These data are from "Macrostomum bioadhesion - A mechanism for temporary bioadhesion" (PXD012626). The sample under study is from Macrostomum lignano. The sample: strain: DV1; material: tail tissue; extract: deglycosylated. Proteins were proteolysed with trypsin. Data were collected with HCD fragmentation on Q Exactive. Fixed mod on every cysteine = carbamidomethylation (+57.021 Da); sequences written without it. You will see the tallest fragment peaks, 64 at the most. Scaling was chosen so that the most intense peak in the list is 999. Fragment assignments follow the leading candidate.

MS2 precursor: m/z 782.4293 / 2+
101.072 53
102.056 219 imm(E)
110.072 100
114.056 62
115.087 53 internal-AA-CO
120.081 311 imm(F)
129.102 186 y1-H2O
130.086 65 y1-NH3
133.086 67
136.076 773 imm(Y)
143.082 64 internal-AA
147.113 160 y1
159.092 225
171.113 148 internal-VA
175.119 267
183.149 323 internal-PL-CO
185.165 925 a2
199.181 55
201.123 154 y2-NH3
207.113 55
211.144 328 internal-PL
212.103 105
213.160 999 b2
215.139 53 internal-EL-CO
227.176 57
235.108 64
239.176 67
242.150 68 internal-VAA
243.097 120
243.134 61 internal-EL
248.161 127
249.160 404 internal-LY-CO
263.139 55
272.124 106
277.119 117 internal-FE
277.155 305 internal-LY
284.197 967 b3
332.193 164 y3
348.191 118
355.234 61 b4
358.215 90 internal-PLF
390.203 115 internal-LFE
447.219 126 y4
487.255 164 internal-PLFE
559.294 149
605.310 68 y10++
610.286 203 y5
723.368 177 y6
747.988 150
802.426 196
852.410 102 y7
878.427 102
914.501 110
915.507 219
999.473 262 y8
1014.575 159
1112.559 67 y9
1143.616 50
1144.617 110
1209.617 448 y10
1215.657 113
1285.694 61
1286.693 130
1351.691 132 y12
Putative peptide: LVAAPLFELYDNAK (high, 99%)
Mods: none; Formula: C74H114N16O21; Backbone bonds with an ion: 11 of 13; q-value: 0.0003; Measured neutral mass: 1562.844 Da; Residues the ladder does not order: L1-V2, N12-A13